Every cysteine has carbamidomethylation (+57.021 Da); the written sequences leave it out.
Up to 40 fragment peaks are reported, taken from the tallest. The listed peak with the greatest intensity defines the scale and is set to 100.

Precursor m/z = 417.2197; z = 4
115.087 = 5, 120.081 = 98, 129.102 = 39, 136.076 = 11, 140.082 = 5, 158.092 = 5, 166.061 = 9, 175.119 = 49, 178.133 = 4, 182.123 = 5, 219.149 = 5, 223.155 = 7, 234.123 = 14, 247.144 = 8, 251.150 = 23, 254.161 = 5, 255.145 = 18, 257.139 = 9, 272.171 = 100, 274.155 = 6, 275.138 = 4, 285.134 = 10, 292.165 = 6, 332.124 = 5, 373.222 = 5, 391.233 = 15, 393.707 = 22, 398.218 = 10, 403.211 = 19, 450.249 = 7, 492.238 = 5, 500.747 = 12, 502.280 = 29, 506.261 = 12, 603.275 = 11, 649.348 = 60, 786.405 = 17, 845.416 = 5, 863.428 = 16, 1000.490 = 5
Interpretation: KYVDNFLHFVMPR [99%]
Elemental formula: C79H116N20O18S
Calculated mass: 1664.8497 Da
Share of listed intensity explained: 86%
Backbone bonds with an ion: 10 of 12
Measured neutral mass: 1664.850 Da
Explained peaks: y2+ = 272.171, immonium F = 120.081, y5+ = 649.348, y1+ = 175.119, y4+ = 502.280, int LH = 251.150, y6++ = 393.707, y3+ = 403.211, y2-NH3+ = 255.145, y6+ = 786.405, b7-NH3+ = 863.428, b3+ = 391.233, b4+ = 506.261, b8-NH3++ = 500.747, b5-NH3+ = 603.275, immonium Y = 136.076, int FLH = 398.218, int HF = 285.134, int HF-CO = 257.139, int FV = 247.144, int LH-CO = 223.155, y7++ = 450.249, b2-H2O+ = 274.155, b2+ = 292.165, b3-H2O+ = 373.222, b8-NH3+ = 1000.490, y1-NH3+ = 158.092, int FV-CO = 219.149, y2-H2O+ = 254.161, b2-NH3+ = 275.138

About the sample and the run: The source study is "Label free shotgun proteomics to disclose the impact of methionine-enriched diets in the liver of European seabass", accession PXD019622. Sample from Dicentrarchus labrax. Conditions of this sample: material: liver; time: 85 days of feeding. Cleavage enzyme: trypsin. Note that the instrument was Q Exactive.